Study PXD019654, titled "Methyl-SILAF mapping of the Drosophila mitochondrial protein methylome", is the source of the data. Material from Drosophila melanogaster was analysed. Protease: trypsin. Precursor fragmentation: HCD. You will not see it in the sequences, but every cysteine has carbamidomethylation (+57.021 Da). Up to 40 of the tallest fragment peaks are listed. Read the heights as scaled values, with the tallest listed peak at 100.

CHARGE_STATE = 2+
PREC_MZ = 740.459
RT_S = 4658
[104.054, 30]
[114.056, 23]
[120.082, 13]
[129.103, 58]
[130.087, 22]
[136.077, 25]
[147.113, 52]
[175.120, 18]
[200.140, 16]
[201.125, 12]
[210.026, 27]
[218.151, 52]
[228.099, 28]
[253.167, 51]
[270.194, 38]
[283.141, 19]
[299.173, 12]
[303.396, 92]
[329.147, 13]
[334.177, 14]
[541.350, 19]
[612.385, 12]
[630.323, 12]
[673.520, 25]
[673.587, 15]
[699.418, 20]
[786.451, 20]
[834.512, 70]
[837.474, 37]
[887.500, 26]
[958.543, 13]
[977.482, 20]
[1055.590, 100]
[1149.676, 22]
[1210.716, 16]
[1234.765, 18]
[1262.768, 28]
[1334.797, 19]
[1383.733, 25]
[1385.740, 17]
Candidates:
  LRPLKNEINAIAK	high, 90%
Modifications: none; Formula: C66H118N20O18; Intensity explained: 35%; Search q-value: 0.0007; Protein's organism: Drosophila melanogaster; Measured neutral mass: 1478.903 Da; Order not shown by the fragments: L1-R2, P3-A10
Annotation: 147.113 y1+ | 218.151 y2+ | 1210.716 y11+ | 270.194 b2+ | 1149.676 b10+ | 1262.768 b11+ | 129.103 y1-H2O+ | 130.087 y1-NH3+ | 200.140 y2-H2O+ | 201.125 y2-NH3+ | 253.167 b2-NH3+ | 1234.765 a11+ | 299.173 internal-INA